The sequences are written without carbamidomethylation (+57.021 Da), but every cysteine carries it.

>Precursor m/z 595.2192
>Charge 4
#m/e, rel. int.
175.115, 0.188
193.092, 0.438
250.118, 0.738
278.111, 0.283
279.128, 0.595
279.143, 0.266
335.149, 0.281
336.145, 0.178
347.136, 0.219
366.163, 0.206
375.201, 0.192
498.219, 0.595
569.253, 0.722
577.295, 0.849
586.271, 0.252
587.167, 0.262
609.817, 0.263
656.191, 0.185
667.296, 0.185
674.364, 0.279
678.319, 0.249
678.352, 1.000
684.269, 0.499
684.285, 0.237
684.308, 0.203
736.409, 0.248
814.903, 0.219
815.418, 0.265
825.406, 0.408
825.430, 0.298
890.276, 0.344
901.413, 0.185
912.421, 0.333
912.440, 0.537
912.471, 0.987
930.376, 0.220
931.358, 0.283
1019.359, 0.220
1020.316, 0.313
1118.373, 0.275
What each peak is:
ion	m/z
y2	335.149
y3	498.219
y4	569.253
b4	587.167
b5-H2O	656.191
y5	684.285
b7	890.276
b9	1118.373
Putative peptide: HCECSTDEVNSEDMDAYCR (highly likely)
PTMs: only the fixed ones | Elemental formula: C90H136N28O40S4 | Error: +5.3 ppm | Matched intensity: 20% | Backbone bonds with an ion: 7 of 18 | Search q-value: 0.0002 | From protein: Integrin beta-1 (ITGB1, P05556) | Location: 499-517 | Measured neutral mass: 2376.848 Da

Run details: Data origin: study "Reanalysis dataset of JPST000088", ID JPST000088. The sample is from Homo sapiens. Proteolysis was carried out with trypsin. Data were collected on TripleTOF 5600.